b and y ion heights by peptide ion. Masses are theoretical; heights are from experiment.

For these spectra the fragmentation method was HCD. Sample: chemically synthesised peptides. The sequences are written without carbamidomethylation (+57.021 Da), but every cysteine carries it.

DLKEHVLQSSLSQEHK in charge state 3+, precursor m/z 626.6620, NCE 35
147.113 56 y1
229.118 24 b2
284.172 73 y2
312.161 37 b5++
361.695 29 b6++
371.198 9 y6++
413.214 21 y3
414.714 6 y7++
418.237 13 b7++
458.230 6 y8++
482.267 11 b8++
486.256 16 b4
522.259 6 y9++
525.783 6 b9++
541.273 13 y4
569.299 17 b10++
623.315 100 b5
628.305 82 y5
722.383 48 b6
741.389 43 y6
825.434 16 y14++
828.421 43 y7
835.467 26 b7
915.453 86 y8
1043.512 21 y9
1156.596 16 y10

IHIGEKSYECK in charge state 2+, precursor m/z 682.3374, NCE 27
147.113 6 y1
251.150 100 b2
307.143 28 y2
364.234 42 b3
421.256 3 b4
436.186 4 y3
472.213 4 y7++
550.298 7 b5
557.266 11 y9++
599.249 3 y4
609.285 7 b10++
625.795 72 y10++
678.393 7 b6
686.281 11 y5
765.425 1 b7
814.376 8 y6
928.489 1 b8
943.419 4 y7
1000.440 48 y8
1057.531 14 b9
1113.525 66 y9
1217.562 3 b10
1250.583 1 y10

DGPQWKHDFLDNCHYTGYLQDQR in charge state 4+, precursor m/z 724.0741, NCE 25
303.178 100 y2
418.204 14 y3
482.717 29 b8++
546.263 43 y4
556.251 29 b9++
584.246 43 b5
638.606 43 b15+++
659.347 14 y5
670.307 14 b11++
672.288 43 b16+++
691.295 14 b17+++
777.841 14 y12++
835.355 29 y13++
864.373 29 b21+++
875.873 29 b14++
879.432 43 y7
891.897 29 y14++
965.431 29 y15++
980.480 57 y8

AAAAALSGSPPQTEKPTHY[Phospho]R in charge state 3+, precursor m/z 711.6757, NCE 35
143.081 19 b2
175.119 5 y1
214.119 39 b3
285.156 28 b4
356.193 14 b5
418.149 4 y2
469.277 2 b6
555.208 3 y3
656.255 1 y4
668.806 19 y10++
717.332 100 y11++
753.308 26 y5
760.848 10 y12++
789.359 8 y13++
832.875 24 y14++
881.403 11 y6
889.417 9 y15++
924.936 5 y16++
960.454 2 y17++
1010.445 4 y7
1111.493 10 y8
1336.604 14 y10
1433.657 3 y11

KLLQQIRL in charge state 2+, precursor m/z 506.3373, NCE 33
242.186 9 b2
288.203 7 y2
355.270 6 b3
385.748 1 y6++
401.287 6 y3
440.790 4 b7++
529.346 17 y4
611.388 1 b5
657.404 52 y5
724.472 1 b6
770.488 100 y6
883.572 53 y7